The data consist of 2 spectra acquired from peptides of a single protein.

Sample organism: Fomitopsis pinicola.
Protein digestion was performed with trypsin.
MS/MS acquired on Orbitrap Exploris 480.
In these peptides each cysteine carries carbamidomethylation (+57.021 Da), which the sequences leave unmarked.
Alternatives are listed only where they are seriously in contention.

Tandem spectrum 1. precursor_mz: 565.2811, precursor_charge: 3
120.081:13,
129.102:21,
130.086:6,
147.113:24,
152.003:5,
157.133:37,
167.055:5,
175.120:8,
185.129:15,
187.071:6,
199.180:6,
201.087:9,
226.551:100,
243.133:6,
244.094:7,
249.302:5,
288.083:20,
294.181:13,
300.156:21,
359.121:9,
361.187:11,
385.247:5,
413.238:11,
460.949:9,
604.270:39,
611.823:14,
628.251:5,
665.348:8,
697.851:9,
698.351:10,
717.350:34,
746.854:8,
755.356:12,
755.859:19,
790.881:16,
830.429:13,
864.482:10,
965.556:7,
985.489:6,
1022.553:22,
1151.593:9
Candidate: IADGDAEGTAKLEEFK
Conf.: very high
Labelled peaks:
immonium F: 120.081
y1-H2O: 129.102
y1-NH3: 130.086
y1: 147.113
a2: 157.133
b2: 185.129
internal ADG: 244.094
internal DGD: 288.083
y2: 294.181
b3: 300.156
internal ADGD: 359.121
y11(2+): 611.823
y5: 665.348
y13(2+): 697.851
y13(2+) 13C: 698.351
y14(2+): 755.356
y14(2+) 13C: 755.859
y15(2+): 790.881
y7: 864.482
y9: 1022.553
y10: 1151.593

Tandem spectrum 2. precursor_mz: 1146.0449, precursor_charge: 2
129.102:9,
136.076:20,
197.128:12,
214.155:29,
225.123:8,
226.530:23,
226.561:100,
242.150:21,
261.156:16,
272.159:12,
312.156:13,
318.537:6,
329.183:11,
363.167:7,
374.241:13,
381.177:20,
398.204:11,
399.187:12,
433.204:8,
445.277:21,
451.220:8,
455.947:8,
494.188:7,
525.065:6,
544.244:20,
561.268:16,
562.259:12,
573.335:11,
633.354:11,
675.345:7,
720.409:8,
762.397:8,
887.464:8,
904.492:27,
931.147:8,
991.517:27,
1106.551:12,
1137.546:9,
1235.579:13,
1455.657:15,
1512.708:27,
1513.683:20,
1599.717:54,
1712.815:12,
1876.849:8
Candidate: QLSSYISGGYEDSPSFQALNK
Conf.: very high
Labelled peaks:
y1-H2O: 129.102
immonium Y: 136.076
a2: 214.155
b2-NH3: 225.123
b2: 242.150
y2: 261.156
b3-NH3: 312.156
b3: 329.183
internal SFQ: 363.167
y3: 374.241
b4-H2O: 398.204
b4-NH3: 399.187
y4: 445.277
internal LSSY: 451.220
b5-H2O: 561.268
b5-NH3: 562.259
y5: 573.335
b6-NH3: 675.345
y6: 720.409
y8-NH3: 887.464
y8: 904.492
y9: 991.517
y10: 1106.551
precursor-NH3(2+): 1137.546
y11: 1235.579
y13: 1455.657
y14: 1512.708
y15: 1599.717
y16: 1712.815

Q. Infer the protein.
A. Glucose-6-phosphate 1-dehydrogenase (FOMPIDRAFT_1025831, S8F9M8, Fomitopsis schrenkii).

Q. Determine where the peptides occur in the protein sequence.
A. IADGDAEGTAKLEEFK (70-85), QLSSYISGGYEDSPSFQALNK (86-106).

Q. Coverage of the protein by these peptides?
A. 37 of the 503 residues, or 7%.